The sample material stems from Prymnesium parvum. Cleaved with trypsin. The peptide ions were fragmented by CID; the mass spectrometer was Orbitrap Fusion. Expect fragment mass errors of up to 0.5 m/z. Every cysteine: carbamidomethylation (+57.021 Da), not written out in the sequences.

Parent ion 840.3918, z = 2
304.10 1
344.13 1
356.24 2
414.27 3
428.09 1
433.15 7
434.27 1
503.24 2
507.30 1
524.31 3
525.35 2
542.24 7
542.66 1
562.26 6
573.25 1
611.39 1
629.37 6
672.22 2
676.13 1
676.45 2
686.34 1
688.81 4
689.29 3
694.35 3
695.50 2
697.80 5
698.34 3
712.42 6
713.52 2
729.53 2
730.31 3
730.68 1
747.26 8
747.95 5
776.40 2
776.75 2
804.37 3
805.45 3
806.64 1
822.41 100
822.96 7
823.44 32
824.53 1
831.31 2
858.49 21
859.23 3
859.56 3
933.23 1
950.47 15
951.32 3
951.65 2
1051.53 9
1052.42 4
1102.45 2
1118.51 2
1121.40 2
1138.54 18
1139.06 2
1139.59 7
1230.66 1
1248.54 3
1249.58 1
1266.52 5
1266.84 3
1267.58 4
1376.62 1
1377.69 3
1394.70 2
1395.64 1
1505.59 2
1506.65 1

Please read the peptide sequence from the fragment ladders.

Precursor: m/z 840.3918; charge: 2+; neutral mass: 1678.769 Da.

y-ion ladder, read starting at the C-terminus, from H2O plus a proton (19.018):
y? 433.15: +414.13 = unidentified residues
y? 562.26: +129.11 = E
y? 822.41: +260.15 = perhaps E + M, or F + L/I, or L/I + M(+15.99), or P + Y (order unknown)
y? 950.47: +128.06 = K/Q
y? 1051.53: +101.06 = T
y? 1138.54: +87.01 = S
y? 1266.52: +127.98 = K/Q
y? 1394.70: +128.18 = K/Q
From the last y ion to the intact peptide (MH+): 285.08 = perhaps E + R, or V + W (order unknown)

We read the b series from the N-terminus, starting from a proton (1.007):
b? 414.27: +413.26 = unidentified residues
b? 542.24: +127.97 = K/Q
b? 629.37: +87.13 = S
b? 730.31: +100.94 = T
b? 858.49: +128.18 = K/Q
b? 1118.51: +260.02 = perhaps E + M, or F + L/I, or L/I + M(+15.99), or P + Y (order unknown)
b? 1505.59: +387.08 = unidentified residues
Last b ion to MH+ minus water: 156.18 = R

b 1505.59 plus y 433.15 differs from the neutral mass plus two protons by 257.96 = perhaps E + E

From these steps alone: [gap 285.08](K/Q)(K/Q)ST(K/Q)[gap 260.02]E[gap 257.96]R.

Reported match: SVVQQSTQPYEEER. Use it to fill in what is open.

SVV weighs 285.169, for the gap of 285.08.
PY weighs 260.116, for the gap of 260.02.
EE weighs 258.085, for the gap of 257.96.
Calculated mass 1678.780 Da; observed 1678.769 Da.

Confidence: 99%
Fragment ions: 414.27 (b4), 433.15 (y3), 434.27 (y3 M+1), 524.31 (b5-H2O), 542.24 (b5), 562.26 (y4), 629.37 (b6), 697.80 (y11++), 712.42 (b7-H2O), 713.52 (b7-H2O M+1), 730.31 (b7), 747.26 (y12++), 804.37 (y6-H2O), 822.41 (y6), 858.49 (b8), 950.47 (y7), 951.32 (y7 M+1), 1051.53 (y8), 1052.42 (y8 M+1), 1118.51 (b10), 1138.54 (y9), 1248.54 (y10-H2O), 1266.52 (y10), 1377.69 (y11-NH3), 1394.70 (y11), 1395.64 (y11 M+1), 1505.59 (b13), 1506.65 (b13 M+1)